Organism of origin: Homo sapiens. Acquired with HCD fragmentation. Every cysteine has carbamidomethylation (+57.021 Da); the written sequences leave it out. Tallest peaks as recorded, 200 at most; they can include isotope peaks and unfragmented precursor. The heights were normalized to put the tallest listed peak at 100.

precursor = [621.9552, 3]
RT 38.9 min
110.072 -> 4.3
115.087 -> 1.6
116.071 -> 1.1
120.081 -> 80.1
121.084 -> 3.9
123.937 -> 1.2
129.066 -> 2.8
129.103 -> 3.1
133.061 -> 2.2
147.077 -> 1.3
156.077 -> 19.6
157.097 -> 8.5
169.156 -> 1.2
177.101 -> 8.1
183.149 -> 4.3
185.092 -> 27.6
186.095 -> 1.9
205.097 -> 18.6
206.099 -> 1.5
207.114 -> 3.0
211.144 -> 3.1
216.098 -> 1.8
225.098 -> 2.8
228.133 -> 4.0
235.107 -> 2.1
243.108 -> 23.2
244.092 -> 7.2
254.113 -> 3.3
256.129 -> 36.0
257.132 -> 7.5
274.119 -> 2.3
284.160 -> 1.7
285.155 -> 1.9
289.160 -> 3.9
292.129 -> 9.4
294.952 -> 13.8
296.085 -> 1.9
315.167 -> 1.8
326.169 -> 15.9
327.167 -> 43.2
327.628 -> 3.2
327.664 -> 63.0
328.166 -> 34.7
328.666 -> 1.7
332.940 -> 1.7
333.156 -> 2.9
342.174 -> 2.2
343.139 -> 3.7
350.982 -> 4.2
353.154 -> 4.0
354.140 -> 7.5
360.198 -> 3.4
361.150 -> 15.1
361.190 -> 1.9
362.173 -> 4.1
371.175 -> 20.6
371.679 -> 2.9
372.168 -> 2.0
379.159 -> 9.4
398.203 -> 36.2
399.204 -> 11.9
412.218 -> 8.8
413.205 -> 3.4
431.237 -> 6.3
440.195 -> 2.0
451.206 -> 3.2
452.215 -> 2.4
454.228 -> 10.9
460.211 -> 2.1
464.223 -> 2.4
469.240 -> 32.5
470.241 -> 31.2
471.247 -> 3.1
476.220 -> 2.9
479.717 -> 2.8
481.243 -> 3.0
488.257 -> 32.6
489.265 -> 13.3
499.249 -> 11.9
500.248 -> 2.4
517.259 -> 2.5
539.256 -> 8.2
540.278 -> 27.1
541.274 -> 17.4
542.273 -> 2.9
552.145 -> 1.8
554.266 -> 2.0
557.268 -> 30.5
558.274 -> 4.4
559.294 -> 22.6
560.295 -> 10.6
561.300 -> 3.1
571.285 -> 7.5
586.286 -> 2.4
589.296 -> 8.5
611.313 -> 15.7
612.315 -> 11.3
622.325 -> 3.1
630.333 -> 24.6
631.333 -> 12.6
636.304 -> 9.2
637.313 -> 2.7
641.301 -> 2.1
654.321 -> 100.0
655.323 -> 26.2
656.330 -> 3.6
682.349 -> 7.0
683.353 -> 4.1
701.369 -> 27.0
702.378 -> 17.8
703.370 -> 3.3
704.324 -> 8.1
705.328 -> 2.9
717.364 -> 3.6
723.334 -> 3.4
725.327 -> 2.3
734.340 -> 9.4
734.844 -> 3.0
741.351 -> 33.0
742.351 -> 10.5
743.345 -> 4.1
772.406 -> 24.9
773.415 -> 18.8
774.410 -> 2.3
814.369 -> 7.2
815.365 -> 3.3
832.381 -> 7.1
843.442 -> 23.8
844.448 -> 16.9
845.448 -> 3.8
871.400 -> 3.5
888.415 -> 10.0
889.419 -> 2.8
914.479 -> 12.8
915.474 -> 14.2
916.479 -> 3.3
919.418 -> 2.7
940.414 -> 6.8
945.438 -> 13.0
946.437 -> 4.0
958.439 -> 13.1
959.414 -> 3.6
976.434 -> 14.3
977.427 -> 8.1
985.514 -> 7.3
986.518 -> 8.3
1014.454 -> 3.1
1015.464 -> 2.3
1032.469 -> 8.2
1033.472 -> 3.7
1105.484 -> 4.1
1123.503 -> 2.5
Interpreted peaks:
y1 +H	156.077
y2 +S	243.108
y5 +SVQ	557.268
y6 +P	654.321
y6++	327.664
y7 +S	741.351
y7++	371.175
y8 +F	888.415
y9 +G	945.438
y10 +S	1032.469
b2 +FG	205.097
b3 +S	292.129
b4 +S	379.159
b5 +P	476.220
b6 +L	589.296
b7 +D	704.324
b8 +Q	832.381
b9 +S	919.418
b10 +G	976.434
b11 +F	1123.503
y2-H2O	225.098
y3-H2O	353.154
y3-NH3	354.140
y5-H2O	539.256
y6-H2O	636.304
y7-H2O	723.334
y7-H2O++	362.173
y8-NH3	871.400
y9-H2O++	464.223
y10-H2O	1014.454
y14-H2O++	734.340
b3-H2O	274.119
b4-H2O	361.150
b6-H2O	571.285
b8-H2O	814.369
b10-NH3	959.414
b11-H2O	1105.484
a2	177.101
a6	561.300
int. SP-CO	157.097
int. PL-CO	183.149
int. SP	185.092
int. FS-CO	207.114
int. PL	211.144
int. QS	216.098
int. VQ	228.133
int. FS	235.107
int. DQ	244.092
int. PSV	284.160
int. SVQ	315.167
int. PLD	326.169
int. PSVQ	412.218
int. SPLD	413.205
int. PLDQ	454.228
int. PSVQS	499.249
imm(H)	110.072
imm(F)	120.081
imm(F) iso1	121.084
int. SP iso1	186.095
b2 iso1	206.099
y6++ iso1	328.166
y6++ iso2	328.666
y7++ iso1	371.679
int. PSVQS iso1	500.248
y5 iso1	558.274
y6-H2O iso1	637.313
y6 iso1	655.323
y6 iso2	656.330
b7 iso1	705.328
y14-H2O++ iso1	734.844
y7 iso1	742.351
b8-H2O iso1	815.365
y8 iso1	889.419
y9 iso1	946.437
y10-H2O iso1	1015.464
y10 iso1	1033.472
ID: FGSSPLDQSGFSPSVQSH
P(correct): 99%
Modified residues: none
Formula: C81H118N22O29
Calculated mass: 1862.8435 Da
Mass error: +0.1 ppm
Intensity explained: 53%
Bonds covered: 14 of 17
From protein: RNA-binding protein 7 (RBM7, Q9Y580)
Protein positions: 160-177
Measured neutral mass: 1862.844 Da
Residues the ladder does not order: F1-G2, S14-Q16